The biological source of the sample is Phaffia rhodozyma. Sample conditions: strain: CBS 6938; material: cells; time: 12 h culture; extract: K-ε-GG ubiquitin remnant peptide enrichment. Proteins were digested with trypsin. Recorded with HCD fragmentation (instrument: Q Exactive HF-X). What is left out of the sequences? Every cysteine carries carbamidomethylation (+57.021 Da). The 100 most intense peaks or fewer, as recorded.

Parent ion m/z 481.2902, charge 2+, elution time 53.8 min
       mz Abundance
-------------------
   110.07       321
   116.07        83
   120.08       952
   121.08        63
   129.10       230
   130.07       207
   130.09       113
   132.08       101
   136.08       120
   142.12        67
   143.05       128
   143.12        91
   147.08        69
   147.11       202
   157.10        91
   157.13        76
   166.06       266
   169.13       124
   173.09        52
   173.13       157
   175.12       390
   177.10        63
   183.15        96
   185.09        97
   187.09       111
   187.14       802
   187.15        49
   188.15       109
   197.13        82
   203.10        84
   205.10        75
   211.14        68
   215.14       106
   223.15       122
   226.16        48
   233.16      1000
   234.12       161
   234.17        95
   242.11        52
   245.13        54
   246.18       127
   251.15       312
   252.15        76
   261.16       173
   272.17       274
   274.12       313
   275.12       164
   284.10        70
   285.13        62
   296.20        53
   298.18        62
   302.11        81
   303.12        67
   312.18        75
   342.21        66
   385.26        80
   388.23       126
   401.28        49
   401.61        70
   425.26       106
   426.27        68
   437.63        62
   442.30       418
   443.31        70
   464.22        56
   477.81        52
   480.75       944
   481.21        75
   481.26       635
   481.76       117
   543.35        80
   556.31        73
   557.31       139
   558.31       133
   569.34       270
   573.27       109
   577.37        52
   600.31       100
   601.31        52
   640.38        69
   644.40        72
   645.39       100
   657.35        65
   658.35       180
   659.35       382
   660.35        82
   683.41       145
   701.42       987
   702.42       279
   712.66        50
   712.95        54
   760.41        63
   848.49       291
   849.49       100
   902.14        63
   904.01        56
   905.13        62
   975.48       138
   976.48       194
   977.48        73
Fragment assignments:
y1 147.11
y2 246.18
y4 442.30
y5 543.35
y6 644.40
y7 701.42
y8 848.49
b2 261.16
y1-H2O 129.10
y1-NH3 130.09
y7-H2O 683.41
y7-H2O++ 342.21
a2 233.16
internal PVV 296.20
internal TPV 298.18
immonium F 120.08
immonium F 13C 121.08
a2 13C 234.17
y4 13C 443.31
y7 13C 702.42
y8 13C 849.49
Suggested sequence: LFGTTPVVK
Match confidence: 99%
Modified residues: none
Molecular formula: C46H76N10O12
Precursor mass error: +1.5 ppm
Explained intensity: 34%
Bond coverage: 7 of 8
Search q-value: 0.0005
Organism: Phaffia rhodozyma